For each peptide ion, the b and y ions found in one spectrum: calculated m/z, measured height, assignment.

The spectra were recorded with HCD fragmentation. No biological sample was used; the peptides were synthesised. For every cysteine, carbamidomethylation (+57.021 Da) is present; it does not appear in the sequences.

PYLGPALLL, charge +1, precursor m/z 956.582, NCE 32
245.186=7 y(2)|261.123=100 b(2)|358.270=7 y(3)|
374.207=55 b(3)|431.229=48 b(4)|526.360=32 y(5)|
528.282=8 b(5)|583.381=14 y(6)|599.319=68 b(6)|
696.465=6 y(7)|712.403=53 b(7)|825.487=17 b(8)

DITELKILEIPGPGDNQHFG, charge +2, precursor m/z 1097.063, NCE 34
223.108=2 y(2)|229.118=20 b(2)|330.166=19 b(3)|
360.167=24 y(3)|459.209=53 b(4)|488.225=2 y(4)|
572.293=28 b(5)|602.268=13 y(5)|700.388=6 b(6)|
717.295=3 y(6)|747.373=2 y(14)^2|774.317=2 y(7)|
813.472=31 b(7)|871.369=21 y(8)|926.556=10 b(8)|
928.391=13 y(9)|1025.443=100 y(10)|1055.598=10 b(9)|
1138.528=10 y(11)|1168.682=6 b(10)|1267.570=3 y(12)|
1380.654=4 y(13)|1493.738=2 y(14)

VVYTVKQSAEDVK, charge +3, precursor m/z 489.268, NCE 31
147.113=55 y(1)|199.144=47 b(2)|246.181=71 y(2)|
361.208=7 y(3)|362.207=3 b(3)|452.740=18 y(8)^2|
463.255=4 b(4)|488.777=23 b(9)^2|490.251=6 y(4)|
502.275=14 y(9)^2|552.798=29 y(10)^2|553.298=16 b(10)^2|
561.288=9 y(5)|634.330=100 y(11)^2|648.320=19 y(6)|
683.864=20 y(12)^2|776.378=20 y(7)|904.473=20 y(8)|
1003.542=8 y(9)|1104.589=4 y(10)|1105.589=2 b(10)

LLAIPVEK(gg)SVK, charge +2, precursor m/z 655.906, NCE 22
227.175=10 b(2)|298.213=36 b(3)|411.297=23 b(4)|
450.761=10 y(7)^2|507.303=5 y(8)^2|542.822=6 y(9)^2|
599.364=2 y(10)^2|803.462=1 y(6)|900.515=100 y(7)|
1013.599=5 y(8)|1084.636=11 y(9)

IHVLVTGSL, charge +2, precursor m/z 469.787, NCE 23
110.071=2 imm. H|132.102=97 y(1)|219.134=100 y(2)|
251.150=16 b(2)|276.155=17 y(3)|332.213=9 b(6)^2|
350.219=22 b(3)|360.724=4 b(7)^2|377.203=25 y(4)|
404.240=18 b(8)^2|463.303=27 b(4)|476.271=6 y(5)|
562.371=64 b(5)|663.419=32 b(6)|720.440=52 b(7)|
807.472=84 b(8)

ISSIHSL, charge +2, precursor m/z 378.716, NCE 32
110.071=100 imm. H|132.102=2 y(1)|201.123=13 b(2)|
219.134=5 y(2)|356.193=89 y(3)|469.277=6 y(4)|
538.298=7 b(5)|556.309=14 y(5)|625.330=22 b(6)|
643.341=48 y(6)

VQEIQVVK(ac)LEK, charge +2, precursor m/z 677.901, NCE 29
147.113=17 y(1)|228.134=80 b(2)|276.155=7 y(2)|
357.177=56 b(3)|389.239=13 y(3)|443.274=2 y(7)^2|
470.261=15 b(4)|559.345=24 y(4)|598.320=3 b(5)|
628.366=2 y(10)^2|658.413=34 y(5)|757.482=31 y(6)|
885.540=66 y(7)|998.624=48 y(8)|1127.667=100 y(9)|
1255.726=3 y(10)

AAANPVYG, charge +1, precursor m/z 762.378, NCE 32
143.081=19 b(2)|214.119=25 b(3)|239.103=43 y(2)|
328.162=45 b(4)|338.171=8 y(3)|425.214=46 b(5)|
435.224=100 y(4)|524.283=26 b(6)

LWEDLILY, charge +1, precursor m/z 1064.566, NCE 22
295.165=1 y(2)|300.171=3 b(2)|429.213=3 b(3)|
521.333=1 y(4)|544.240=12 b(4)|657.324=49 b(5)|
765.403=1 y(6)|770.408=100 b(6)|883.492=58 b(7)

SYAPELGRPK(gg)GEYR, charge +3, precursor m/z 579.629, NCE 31
175.119=2 y(1)|251.103=27 b(2)|322.140=6 b(3)|
338.182=8 y(2)|538.783=10 y(8)^2|595.325=21 y(9)^2|
659.847=21 y(10)^2|700.352=2 b(12)^2|708.373=100 y(11)^2|
743.892=51 y(12)^2|863.437=2 y(6)

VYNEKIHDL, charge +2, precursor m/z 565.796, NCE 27
132.102=7 y(1)|247.129=17 y(2)|263.139=35 b(2)|
377.182=11 b(3)|384.188=22 y(3)|434.730=24 y(7)^2|
442.735=9 b(7)^2|497.272=9 y(4)|500.248=48 b(8)^2|
516.261=61 y(8)^2|625.367=20 y(5)|747.404=13 b(6)|
754.409=26 y(6)|868.452=100 y(7)|884.462=13 b(7)|
1031.516=30 y(8)

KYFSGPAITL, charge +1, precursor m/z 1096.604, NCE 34
233.150=14 y(2)|346.234=12 y(3)|439.234=25 b(3)|
514.324=31 y(5)|526.266=34 b(4)|583.287=51 b(5)|
751.377=78 b(7)|864.461=100 b(8)|965.509=42 b(9)

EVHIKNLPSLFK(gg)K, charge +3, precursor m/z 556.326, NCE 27
147.113=3 y(1)|229.118=5 b(2)|325.205=1 y(4)^2|
361.203=2 b(6)^2|366.177=14 b(3)|389.251=11 y(2)|
417.248=100 y(6)^2|417.745=48 b(7)^2|466.272=8 b(8)^2|
473.790=5 y(7)^2|479.261=6 b(4)|509.788=7 b(9)^2|
536.319=31 y(3)|566.330=5 b(10)^2|594.859=11 y(9)^2|
607.356=5 b(5)|649.403=18 y(4)|651.401=16 y(10)^2|
719.930=24 y(11)^2|721.399=5 b(6)|736.435=36 y(5)|
833.488=60 y(6)|834.483=43 b(7)|946.572=2 y(7)|
1060.615=2 y(8)